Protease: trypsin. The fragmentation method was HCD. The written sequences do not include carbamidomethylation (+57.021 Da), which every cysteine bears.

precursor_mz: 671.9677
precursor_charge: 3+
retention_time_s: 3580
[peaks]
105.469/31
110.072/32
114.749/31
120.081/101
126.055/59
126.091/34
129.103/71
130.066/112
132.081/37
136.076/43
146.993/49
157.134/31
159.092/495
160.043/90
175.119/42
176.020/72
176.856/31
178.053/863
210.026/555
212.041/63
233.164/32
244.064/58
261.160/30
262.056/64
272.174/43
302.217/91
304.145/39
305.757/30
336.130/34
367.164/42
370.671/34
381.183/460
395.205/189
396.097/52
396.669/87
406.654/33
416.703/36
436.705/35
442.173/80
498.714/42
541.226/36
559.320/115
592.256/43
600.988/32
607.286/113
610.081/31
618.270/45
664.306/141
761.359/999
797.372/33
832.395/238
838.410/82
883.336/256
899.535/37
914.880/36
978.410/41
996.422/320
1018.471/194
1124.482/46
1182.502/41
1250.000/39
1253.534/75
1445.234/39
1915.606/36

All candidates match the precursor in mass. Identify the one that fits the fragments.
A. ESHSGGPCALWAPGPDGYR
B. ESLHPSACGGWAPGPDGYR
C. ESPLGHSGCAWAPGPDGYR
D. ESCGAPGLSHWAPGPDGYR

A, which is ESHSGGPCALWAPGPDGYR. How many b and y ions match? 17 for A, 14 for B, 14 for C and 14 for D.

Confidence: very strong
Interpreted peaks:
* 110.07 = imm. H
* 136.08 = imm. Y
* 159.09 = imm. W
* 175.12 = y1
* 304.15 = y5(2+)
* 336.13 = b3-H2O
* 367.16 = int PGPD
* 381.18 = y7(2+)
* 395.21 = y3
* 406.65 = b8(2+)
* 416.70 = y8(2+)
* 442.17 = b9(2+)
* 498.71 = b10(2+)
* 607.29 = y5
* 618.27 = b12-H2O(2+)
* 664.31 = y6
* 761.36 = y7
* 832.40 = y8
* 883.34 = b9
* 978.41 = b10-H2O
* 996.42 = b10
* 1018.47 = y9
* 1182.50 = b11
* 1253.53 = b12